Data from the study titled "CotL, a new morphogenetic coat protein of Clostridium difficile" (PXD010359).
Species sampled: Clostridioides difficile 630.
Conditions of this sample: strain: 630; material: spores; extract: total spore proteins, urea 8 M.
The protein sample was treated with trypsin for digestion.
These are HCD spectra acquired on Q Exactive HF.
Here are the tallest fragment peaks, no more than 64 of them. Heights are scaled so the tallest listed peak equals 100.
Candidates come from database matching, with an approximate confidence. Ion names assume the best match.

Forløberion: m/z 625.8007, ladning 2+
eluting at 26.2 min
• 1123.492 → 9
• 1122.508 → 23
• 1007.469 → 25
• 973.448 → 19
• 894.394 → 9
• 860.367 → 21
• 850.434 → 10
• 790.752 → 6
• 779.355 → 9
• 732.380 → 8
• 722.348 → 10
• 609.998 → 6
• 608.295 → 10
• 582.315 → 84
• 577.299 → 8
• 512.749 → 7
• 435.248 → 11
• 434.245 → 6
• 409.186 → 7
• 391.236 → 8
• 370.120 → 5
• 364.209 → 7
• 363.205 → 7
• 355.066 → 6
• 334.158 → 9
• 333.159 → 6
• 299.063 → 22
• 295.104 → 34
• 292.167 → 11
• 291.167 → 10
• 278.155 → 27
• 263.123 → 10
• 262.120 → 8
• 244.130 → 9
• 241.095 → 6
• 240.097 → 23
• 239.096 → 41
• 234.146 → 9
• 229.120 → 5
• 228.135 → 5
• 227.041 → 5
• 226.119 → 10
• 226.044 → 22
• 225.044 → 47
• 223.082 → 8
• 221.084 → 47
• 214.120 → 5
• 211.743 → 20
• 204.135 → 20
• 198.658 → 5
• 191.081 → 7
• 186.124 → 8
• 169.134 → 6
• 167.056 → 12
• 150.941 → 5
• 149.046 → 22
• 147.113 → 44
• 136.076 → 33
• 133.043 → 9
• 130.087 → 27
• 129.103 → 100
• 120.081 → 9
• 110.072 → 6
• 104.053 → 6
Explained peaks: 147.113 is y1+ +K; 278.155 is y2+ +M; 391.236 is y3+ +I; 577.299 is y5+ +GE; 779.355 is y7+ +SD; 894.394 is y8+ +D; 1007.469 is y9+ +I; 1122.508 is y10+ +D; 244.130 is b2+ +KD; 860.367 is b8+; 973.448 is b9+ +I; 129.103 is y1-H2O+; 130.087 is y1-NH3+; 226.119 is b2-H2O+; 104.053 is imm. M
Candidates:
  KDIDSDGEIMK (prob. 99%)
Chemical formula: C51H87N13O21S; Monoisotopic mass: 1249.5860 Da; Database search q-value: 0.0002; Observed mass: 1249.587 Da; Order not fixed by the main ion series: S5-D6, G7-E8